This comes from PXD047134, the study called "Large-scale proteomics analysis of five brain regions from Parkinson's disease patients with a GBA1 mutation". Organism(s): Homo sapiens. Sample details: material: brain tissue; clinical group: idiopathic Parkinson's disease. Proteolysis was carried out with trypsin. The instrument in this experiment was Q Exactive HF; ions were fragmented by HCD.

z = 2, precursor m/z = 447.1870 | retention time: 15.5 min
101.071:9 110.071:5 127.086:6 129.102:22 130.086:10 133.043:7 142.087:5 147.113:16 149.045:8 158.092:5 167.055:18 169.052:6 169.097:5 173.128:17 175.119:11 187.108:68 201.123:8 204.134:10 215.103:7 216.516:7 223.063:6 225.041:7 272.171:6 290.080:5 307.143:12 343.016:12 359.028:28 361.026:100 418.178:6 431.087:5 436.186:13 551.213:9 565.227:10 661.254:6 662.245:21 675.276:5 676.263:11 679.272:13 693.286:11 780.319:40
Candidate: DVQDEC(cam)K, probability 0.99
Calculated monoisotopic mass: 892.3596 Da
Error: -0.2 ppm
Bond coverage: 5 of 6
Organism: Homo sapiens
Residues the ladder does not order: D1-V2
Identified fragments: 101.071 [Q immonium], 129.102 [y1-18], 130.086 [y1-17], 133.043 [C(cam) immonium], 147.113 [y1], 187.108 [a2], 215.103 [b2], 307.143 [y2], 418.178 [y3-18], 436.186 [y3], 551.213 [y4], 662.245 [y5-17], 679.272 [y5]